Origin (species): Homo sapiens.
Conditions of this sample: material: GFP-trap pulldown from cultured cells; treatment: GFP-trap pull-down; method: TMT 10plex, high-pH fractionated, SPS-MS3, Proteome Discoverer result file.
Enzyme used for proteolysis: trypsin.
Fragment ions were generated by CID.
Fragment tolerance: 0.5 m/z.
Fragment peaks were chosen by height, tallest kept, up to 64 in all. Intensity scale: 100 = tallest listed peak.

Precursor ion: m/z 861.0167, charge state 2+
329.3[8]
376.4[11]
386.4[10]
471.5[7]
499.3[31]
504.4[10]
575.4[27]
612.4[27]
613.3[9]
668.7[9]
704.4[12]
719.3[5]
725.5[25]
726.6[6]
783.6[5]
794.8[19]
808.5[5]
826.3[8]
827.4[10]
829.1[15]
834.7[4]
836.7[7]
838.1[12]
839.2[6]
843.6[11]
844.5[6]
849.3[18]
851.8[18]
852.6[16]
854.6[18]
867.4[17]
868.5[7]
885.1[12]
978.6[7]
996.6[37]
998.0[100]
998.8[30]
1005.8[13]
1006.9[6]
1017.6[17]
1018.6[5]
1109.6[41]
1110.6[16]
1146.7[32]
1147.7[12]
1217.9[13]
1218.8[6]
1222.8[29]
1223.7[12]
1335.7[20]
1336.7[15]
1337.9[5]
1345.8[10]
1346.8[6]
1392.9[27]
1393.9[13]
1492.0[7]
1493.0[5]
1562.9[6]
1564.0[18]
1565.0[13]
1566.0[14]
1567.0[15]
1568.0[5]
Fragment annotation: y1 +K(+229.16) = 376.4 | y2 +Q = 504.4 | y3 +A = 575.4 | y4 +E = 704.4 | y5 +Y = 867.4 | y6 +E = 996.6 | y7 +L = 1109.6 | y8 +L = 1222.8 | y9 +L = 1335.7 | y9++ = 668.7 | y10 +G = 1392.9 | b1 +(+229.16)-V = 329.3 | b2 +G = 386.4 | b3 +L = 499.3 | b4 +L = 612.4 | b5 +L = 725.5 | b6 +E = 854.6 | b7 +Y = 1017.6 | b8 +E = 1146.7 | b9 +A = 1217.9 | b10 +Q = 1345.8 | y6-H2O = 978.6 | a3 = 471.5 | b4 isotope = 613.3 | b5 isotope = 726.6 | y5 isotope = 868.5 | b7 isotope = 1018.6 | y7 isotope = 1110.6 | b8 isotope = 1147.7 | b9 isotope = 1218.8 | y8 isotope = 1223.7 | y9 isotope = 1336.7 | b10 isotope = 1346.8 | y10 isotope = 1393.9
Sequence: (+229.16)-VGLLLEYEAQK(+229.16)
Match probability: 99%
Molecular formula: C74[13C]8H135N15[15N]2O22
Calculated monoisotopic mass: 1720.0177 Da
Matched intensity: 57%
Backbone bonds with an ion: 10 of 10
Protein: SPRY domain-containing protein 4 (SPRYD4, Q8WW59)
Taxon: Homo sapiens